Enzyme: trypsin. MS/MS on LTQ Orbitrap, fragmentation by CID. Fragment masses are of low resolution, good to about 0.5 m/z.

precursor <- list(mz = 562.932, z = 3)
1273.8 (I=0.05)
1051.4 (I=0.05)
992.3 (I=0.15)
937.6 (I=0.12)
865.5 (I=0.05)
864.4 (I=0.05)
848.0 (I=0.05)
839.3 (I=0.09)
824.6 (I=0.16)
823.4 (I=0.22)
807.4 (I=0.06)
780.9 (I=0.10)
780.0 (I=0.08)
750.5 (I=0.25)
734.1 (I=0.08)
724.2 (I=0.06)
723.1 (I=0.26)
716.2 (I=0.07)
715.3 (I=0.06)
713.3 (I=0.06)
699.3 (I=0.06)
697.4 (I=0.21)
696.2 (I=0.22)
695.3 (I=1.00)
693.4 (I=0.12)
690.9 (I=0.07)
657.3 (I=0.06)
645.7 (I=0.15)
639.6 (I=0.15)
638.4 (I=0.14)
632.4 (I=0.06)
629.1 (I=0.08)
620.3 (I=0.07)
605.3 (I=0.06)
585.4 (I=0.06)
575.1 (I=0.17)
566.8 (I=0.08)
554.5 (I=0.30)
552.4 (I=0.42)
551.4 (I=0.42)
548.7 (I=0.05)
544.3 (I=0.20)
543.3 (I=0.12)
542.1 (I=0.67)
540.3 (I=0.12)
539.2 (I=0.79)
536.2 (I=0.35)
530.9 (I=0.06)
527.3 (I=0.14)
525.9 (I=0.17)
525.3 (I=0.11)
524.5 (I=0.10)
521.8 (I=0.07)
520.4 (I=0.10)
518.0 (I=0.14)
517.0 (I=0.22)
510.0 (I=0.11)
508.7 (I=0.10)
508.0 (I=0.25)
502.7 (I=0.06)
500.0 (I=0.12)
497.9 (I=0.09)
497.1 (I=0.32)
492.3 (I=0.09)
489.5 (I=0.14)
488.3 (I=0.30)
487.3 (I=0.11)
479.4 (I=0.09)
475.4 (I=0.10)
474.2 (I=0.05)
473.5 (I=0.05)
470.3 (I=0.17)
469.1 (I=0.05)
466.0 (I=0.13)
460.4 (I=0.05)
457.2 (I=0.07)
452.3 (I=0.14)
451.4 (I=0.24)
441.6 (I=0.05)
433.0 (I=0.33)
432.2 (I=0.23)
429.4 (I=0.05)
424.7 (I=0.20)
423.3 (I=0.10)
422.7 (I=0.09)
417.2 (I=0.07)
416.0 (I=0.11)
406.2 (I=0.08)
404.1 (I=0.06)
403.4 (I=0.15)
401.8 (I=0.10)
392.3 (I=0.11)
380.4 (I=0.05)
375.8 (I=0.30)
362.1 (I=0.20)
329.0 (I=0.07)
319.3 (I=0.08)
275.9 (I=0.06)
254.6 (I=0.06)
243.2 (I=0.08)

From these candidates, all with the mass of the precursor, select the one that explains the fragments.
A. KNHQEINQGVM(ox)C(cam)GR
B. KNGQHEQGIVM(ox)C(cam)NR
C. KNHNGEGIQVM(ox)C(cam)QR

A
Series b and y, matched ions: 23 for A, 8 for B and 9 for C.

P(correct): 0.99
Explained peaks: b(2) at 243.2; b(5)++ at 319.3; b(6)++ at 375.8; b(3) at 380.4; y(3) at 392.3; b(7)++ at 433.0; b(8)++ at 497.1; b(9)++ at 525.3; y(9)++ at 525.9; y(4) at 539.2; y(4) M+1 at 540.3; b(10)++ at 575.1; y(5) at 638.4; y(6) at 695.3; y(6) M+1 at 696.2; y(12)++ at 723.1; b(6) at 750.5; y(13)++ at 780.0; y(7) at 823.4; b(7) at 864.4